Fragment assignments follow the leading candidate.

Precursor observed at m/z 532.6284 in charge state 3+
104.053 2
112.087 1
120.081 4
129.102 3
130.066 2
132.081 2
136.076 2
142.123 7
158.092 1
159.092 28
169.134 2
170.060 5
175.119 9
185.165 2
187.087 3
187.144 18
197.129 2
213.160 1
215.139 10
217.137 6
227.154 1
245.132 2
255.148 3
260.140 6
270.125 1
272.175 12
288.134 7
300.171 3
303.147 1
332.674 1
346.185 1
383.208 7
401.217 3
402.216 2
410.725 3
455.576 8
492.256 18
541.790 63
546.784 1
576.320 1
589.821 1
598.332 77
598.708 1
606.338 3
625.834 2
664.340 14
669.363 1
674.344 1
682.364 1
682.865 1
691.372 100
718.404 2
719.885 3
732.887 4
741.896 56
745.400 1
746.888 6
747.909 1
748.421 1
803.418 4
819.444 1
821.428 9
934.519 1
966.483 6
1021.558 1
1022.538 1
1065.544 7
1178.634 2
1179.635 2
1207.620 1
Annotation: 175.12 y1 +R | 664.34 y6 | 332.67 y6^2+ | 410.73 y7^2+ +R | 492.26 y8^2+ +Y | 541.79 y9^2+ +V | 598.33 y10^2+ +I | 691.37 y11^2+ +W | 741.90 y12^2+ +T | 215.14 b2 +IT | 401.22 b3 +W | 158.09 y1-NH3 | 803.42 y7-NH3 | 402.22 y7-NH3^2+ | 966.48 y8-NH3 | 1065.54 y9-NH3 | 1178.63 y10-NH3 | 589.82 y10-NH3^2+ | 682.36 y11-H2O^2+ | 682.87 y11-NH3^2+ | 732.89 y12-H2O^2+ | 197.13 b2-H2O | 383.21 b3-H2O | 187.14 a2 | 185.17 internal IV-CO | 213.16 internal IV | 260.14 internal TW-CO | 270.13 internal TW-H2O | 272.18 internal WI-CO | 288.13 internal TW | 300.17 internal WI | 112.09 imm(R-NH3) | 136.08 imm(Y) | 159.09 imm(W) | 1179.64 y10-NH3 isotope
Leading candidate: ITWIVYRPGYATR
Estimated confidence: confident
Chemical formula: C76H114N20O18
Calculated mass: 1594.8620 Da
Error: +0.9 ppm
Matched intensity: 84%
Cleavages seen: 8 of 12
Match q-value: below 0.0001
Protein's organism: Akkermansia muciniphila
Neutral mass: 1594.863 Da
Order not shown by the fragments: P8-T12

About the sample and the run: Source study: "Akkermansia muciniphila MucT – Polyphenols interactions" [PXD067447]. The sample analysed here came from Akkermansia muciniphila ATCC BAA-835. Recorded for this sample: strain: MucT (ATCC BAA-835); material: cells; medium: basal medium; treatment: vehicle control; time: 21 h. enzyme=trypsin. Instrument: Orbitrap Exploris 480; fragmentation: HCD.